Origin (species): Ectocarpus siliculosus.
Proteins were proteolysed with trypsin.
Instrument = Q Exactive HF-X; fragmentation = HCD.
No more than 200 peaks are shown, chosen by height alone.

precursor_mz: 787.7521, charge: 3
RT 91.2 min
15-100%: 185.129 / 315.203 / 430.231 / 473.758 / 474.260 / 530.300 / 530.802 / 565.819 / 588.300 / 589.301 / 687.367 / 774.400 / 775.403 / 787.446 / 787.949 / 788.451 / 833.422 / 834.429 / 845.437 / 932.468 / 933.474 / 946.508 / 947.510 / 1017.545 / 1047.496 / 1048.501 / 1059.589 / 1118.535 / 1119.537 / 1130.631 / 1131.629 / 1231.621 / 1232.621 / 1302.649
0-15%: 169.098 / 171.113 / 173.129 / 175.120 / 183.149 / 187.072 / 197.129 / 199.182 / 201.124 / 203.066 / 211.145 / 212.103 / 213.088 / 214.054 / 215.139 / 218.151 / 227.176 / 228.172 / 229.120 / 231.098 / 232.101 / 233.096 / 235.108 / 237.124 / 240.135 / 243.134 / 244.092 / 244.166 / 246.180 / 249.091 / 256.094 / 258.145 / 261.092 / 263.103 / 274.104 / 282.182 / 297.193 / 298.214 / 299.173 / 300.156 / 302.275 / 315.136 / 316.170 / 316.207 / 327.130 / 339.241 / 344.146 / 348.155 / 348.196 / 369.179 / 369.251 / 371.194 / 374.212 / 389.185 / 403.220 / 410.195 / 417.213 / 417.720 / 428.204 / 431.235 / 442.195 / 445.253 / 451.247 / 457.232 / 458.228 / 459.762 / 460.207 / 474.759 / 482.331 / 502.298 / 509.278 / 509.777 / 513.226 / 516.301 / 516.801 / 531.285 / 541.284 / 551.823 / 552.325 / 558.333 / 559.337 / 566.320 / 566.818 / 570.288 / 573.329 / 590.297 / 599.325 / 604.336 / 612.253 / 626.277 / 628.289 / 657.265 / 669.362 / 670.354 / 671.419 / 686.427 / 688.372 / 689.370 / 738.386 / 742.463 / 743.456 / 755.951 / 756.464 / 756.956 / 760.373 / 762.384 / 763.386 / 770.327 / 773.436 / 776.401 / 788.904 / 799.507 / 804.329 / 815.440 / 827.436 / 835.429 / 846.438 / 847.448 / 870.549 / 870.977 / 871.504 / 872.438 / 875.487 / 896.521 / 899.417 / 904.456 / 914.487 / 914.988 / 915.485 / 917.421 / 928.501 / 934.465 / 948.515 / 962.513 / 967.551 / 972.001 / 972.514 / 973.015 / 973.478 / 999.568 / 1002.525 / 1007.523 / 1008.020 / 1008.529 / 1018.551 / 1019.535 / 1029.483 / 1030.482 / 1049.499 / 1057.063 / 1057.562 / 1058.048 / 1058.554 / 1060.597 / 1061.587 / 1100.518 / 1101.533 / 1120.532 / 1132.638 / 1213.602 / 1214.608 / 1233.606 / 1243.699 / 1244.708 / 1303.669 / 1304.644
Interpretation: MEKPLYALLALADSASVGTDPAK (near certain, 99%)
Theoretical neutral mass: 2360.2297 Da; Precursor error: +2.0 ppm; Share of listed intensity explained: 66%; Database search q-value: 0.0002; Species: Ectocarpus siliculosus; Neutral mass: 2360.234 Da
Peak assignments:
169.098 → internal PA
183.149 → internal PL-CO
185.129 → internal AL
187.072 → internal AD
199.182 → internal LL-CO
201.124 → y2-NH3
203.066 → internal DS
211.145 → internal PL
213.088 → internal DP
218.151 → y2
227.176 → internal LL
233.096 → a2
235.108 → b4-NH3²⁺
240.135 → internal EK-H2O
256.094 → internal ADS-H2O
258.145 → internal EK
261.092 → b2
274.104 → internal ADS
297.193 → y3-H2O
298.214 → internal ALL
300.156 → internal LAD
315.203 → y3
316.207 → y3 13C
339.241 → internal KPL
369.251 → internal ALLA
371.194 → internal ALAD
389.185 → b3
417.213 → b7²⁺
430.231 → y4
431.235 → y4 13C
458.228 → y10-NH3²⁺
473.758 → b8²⁺
474.260 → b8²⁺ 13C
474.759 → b8²⁺ 13C2
530.300 → b9²⁺
530.802 → b9²⁺ 13C
558.333 → internal PLYAL
559.337 → internal PLYAL 13C
565.819 → b10²⁺
566.320 → b10²⁺ 13C
566.818 → b10²⁺ 13C2
570.288 → y6-H2O
588.300 → y6
589.301 → y6 13C
599.325 → b5
669.362 → y7-H2O
687.367 → y7
688.372 → y7 13C
689.370 → y7 13C2
762.384 → b6
763.386 → b6 13C
774.400 → y8
775.403 → y8 13C
776.401 → y8 13C2
827.436 → y9-H2O
833.422 → b7
834.429 → b7 13C
835.429 → b7 13C2
845.437 → y9
846.438 → y9 13C
847.448 → y9 13C2
928.501 → b8-H2O
932.468 → y10
933.474 → y10 13C
946.508 → b8
947.510 → b8 13C
948.515 → b8 13C2
1029.483 → y11-H2O
1030.482 → y11-H2O 13C
1047.496 → y11
1048.501 → y11 13C
1049.499 → y11 13C2
1059.589 → b9
1060.597 → b9 13C
1100.518 → y12-H2O
1118.535 → y12
1119.537 → y12 13C
1120.532 → y12 13C2
1130.631 → b10
1131.629 → b10 13C
1132.638 → b10 13C2
1213.602 → y13-H2O
1214.608 → y13-H2O 13C
1231.621 → y13
1232.621 → y13 13C
1243.699 → b11
1244.708 → b11 13C
1302.649 → y14